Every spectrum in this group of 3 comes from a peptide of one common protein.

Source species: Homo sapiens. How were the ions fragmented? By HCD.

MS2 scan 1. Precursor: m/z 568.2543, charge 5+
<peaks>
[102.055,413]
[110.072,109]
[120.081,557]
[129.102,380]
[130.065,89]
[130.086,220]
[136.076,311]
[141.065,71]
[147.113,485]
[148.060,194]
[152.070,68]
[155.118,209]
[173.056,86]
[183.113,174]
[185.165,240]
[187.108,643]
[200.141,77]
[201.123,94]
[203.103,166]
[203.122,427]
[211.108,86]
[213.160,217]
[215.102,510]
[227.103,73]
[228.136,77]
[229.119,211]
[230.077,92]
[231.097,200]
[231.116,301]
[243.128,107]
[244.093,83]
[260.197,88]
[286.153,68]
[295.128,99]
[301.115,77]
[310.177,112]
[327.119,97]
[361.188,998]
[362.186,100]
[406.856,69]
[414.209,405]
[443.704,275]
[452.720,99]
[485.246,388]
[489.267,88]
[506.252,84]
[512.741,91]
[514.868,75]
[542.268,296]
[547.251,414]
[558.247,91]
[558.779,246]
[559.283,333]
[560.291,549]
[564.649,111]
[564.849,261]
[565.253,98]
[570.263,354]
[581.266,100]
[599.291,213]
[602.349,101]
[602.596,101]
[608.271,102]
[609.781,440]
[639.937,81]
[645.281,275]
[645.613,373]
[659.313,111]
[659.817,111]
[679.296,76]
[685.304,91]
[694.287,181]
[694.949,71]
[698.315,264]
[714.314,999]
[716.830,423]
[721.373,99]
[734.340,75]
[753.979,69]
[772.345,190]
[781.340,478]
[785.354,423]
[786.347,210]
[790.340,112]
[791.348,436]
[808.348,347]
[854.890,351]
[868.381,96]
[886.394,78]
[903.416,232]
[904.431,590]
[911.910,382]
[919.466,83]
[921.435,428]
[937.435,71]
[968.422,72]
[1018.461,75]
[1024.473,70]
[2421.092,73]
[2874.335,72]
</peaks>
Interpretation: REQAGGDATENFEDVGHSTDAREMSK [high]
Annotated peaks: 102.055 is immonium E, 110.072 is immonium H, 120.081 is immonium F, 129.102 is y1-H2O+, 130.086 is y1-NH3+, 147.113 is y1+, 173.056 is internal GD, 187.108 is internal DV-CO, 203.103 is internal TE-CO, 215.102 is internal DV, 230.077 is internal GGD, 231.097 is internal TE, 243.128 is b4++, 244.093 is internal EN, 286.153 is b2+, 301.115 is internal AGGD, 361.188 is y6++, 406.856 is y11+++, 414.209 is b3+, 443.704 is b9++, 485.246 is b4+, 512.741 is y9++, 542.268 is b5+, 564.649 is p-H2O^5, 564.849 is p-NH3^5, 565.253 is b11++, 570.263 is y15+++, 581.266 is y10++, 599.291 is b6+, 608.271 is y16+++, 609.781 is y11++, 659.313 is y12++, 659.817 is y12++ iso1, 694.287 is b13-H2O++, 714.314 is b7+, 716.830 is y13++, 721.373 is y6+, 772.345 is y14-H2O++, 781.340 is y14++, 785.354 is b8+, 854.890 is y15++, 868.381 is b9-H2O+, 886.394 is b9+, 911.910 is y16++, 937.435 is y8+, 1024.473 is y9+

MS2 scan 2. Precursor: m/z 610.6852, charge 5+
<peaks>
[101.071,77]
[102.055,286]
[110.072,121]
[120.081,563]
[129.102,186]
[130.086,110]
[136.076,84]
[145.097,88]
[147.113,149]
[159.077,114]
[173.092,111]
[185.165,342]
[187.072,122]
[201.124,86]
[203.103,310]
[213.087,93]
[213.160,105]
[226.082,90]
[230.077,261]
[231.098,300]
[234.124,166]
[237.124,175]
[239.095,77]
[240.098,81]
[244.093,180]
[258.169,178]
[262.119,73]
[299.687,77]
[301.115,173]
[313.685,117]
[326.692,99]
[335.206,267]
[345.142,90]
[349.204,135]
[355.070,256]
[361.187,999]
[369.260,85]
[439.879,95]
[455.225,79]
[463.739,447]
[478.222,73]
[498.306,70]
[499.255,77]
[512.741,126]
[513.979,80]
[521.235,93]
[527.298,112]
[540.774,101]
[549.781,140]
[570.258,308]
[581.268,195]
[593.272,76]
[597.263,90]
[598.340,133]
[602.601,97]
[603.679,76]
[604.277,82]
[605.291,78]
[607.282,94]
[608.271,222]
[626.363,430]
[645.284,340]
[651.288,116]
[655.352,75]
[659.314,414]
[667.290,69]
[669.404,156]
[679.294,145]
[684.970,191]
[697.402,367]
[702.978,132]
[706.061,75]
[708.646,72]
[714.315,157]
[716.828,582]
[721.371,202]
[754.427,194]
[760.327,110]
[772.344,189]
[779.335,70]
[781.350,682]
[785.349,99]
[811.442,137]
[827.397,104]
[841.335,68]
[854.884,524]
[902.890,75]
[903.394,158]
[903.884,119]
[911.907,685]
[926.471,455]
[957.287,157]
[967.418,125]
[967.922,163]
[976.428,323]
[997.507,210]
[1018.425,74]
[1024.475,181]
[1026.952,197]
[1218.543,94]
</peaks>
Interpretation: VLREQAGGDATENFEDVGHSTDAREMSK [high]
Annotated peaks: 101.071 is immonium Q, 102.055 is immonium E, 110.072 is immonium H, 120.081 is immonium F, 129.102 is y1-H2O+, 130.086 is y1-NH3+, 145.097 is internal AT-CO, 147.113 is y1+, 159.077 is internal DA-CO, 173.092 is internal AT, 185.165 is a2+, 187.072 is internal DA, 203.103 is internal TE-CO, 213.087 is internal TE-H2O, 213.160 is b2+, 226.082 is internal EN-H2O, 230.077 is internal GGD, 231.098 is internal TE, 234.124 is internal NF-CO, 244.093 is internal EN, 262.119 is internal NF, 301.115 is internal AGGD, 313.685 is b5++, 345.142 is internal TEN, 349.204 is b6++, 361.187 is y6++, 369.260 is b3+, 439.879 is y12+++, 455.225 is b9-NH3++, 463.739 is b9++, 478.222 is y13+++, 498.306 is b4+, 499.255 is b10++, 512.741 is y9++, 521.235 is y14+++, 527.298 is internal LREQ, 540.774 is b11-H2O++, 549.781 is b11++, 570.258 is y15+++, 581.268 is y10++, 605.291 is b12-H2O++, 607.282 is p-NH3^5, 608.271 is y16+++, 626.363 is b5+, 651.288 is y17+++, 659.314 is y12++, 669.404 is a6+, 684.970 is y18+++, 697.402 is b6+, 708.646 is y19+++, 716.828 is y13++, 721.371 is y6+, 754.427 is b7+, 772.344 is y14-H2O++, 781.350 is y14++, 811.442 is b8+, 854.884 is y15++, 903.394 is y16-NH3++, 911.907 is y16++, 926.471 is b9+, 967.418 is y17-H2O++, 967.922 is y17-NH3++, 976.428 is y17++, 997.507 is b10+, 1024.475 is y9+, 1026.952 is y18++

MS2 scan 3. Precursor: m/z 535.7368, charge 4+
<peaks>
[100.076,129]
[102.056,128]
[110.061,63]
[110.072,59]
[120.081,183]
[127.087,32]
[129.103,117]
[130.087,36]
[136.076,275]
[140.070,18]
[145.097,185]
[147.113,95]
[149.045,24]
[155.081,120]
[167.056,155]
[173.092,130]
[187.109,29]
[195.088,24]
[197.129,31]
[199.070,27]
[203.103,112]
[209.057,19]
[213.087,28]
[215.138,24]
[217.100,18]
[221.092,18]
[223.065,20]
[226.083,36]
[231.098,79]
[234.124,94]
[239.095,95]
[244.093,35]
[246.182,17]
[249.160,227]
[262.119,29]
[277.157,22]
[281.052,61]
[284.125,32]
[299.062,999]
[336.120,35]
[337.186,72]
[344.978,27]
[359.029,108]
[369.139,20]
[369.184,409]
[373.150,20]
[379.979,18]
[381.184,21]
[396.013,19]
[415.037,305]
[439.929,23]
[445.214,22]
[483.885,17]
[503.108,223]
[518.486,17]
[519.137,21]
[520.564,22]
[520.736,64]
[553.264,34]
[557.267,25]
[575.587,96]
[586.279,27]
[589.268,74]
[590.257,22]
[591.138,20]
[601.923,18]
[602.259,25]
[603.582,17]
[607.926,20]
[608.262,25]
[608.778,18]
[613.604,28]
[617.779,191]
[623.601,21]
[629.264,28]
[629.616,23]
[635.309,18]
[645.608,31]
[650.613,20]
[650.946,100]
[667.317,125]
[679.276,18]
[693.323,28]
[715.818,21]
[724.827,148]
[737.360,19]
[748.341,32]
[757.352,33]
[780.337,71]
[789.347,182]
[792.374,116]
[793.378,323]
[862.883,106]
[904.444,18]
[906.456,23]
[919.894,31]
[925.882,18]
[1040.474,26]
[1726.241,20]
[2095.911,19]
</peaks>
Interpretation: ATENFEDVGHSTDAREM(+15.99)SK [high]
Annotated peaks: 102.056 is immonium E, 110.072 is immonium H, 120.081 is immonium F, 129.103 is y1-H2O+, 130.087 is y1-NH3+, 145.097 is a2+, 147.113 is y1+, 155.081 is b2-H2O+, 173.092 is b2+, 284.125 is b3-H2O+, 337.186 is y6-CH4SO++, 369.184 is y6++, 381.184 is y3+, 445.214 is y12+++, 520.736 is y9++, 557.267 is y10-CH4SO++, 575.587 is y15+++, 589.268 is y10++, 608.778 is y11-H2O++, 613.604 is y16+++, 617.779 is y11++, 667.317 is y12++, 715.818 is y13-H2O++, 724.827 is y13++, 737.360 is y6+, 757.352 is y14-CH4SO++, 780.337 is y14-H2O++, 789.347 is y14++, 862.883 is y15++, 919.894 is y16++, 1040.474 is y9+

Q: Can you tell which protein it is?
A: Cytochrome b5 (CYB5A, P00167).

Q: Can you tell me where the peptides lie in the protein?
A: VLREQAGGDATENFEDVGHSTDAREMSK (50-77), REQAGGDATENFEDVGHSTDAREMSK (52-77), ATENFEDVGHSTDAREMSK (59-77).

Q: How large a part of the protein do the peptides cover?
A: Of the 134 residues in the protein, the peptides cover 28, or 21%.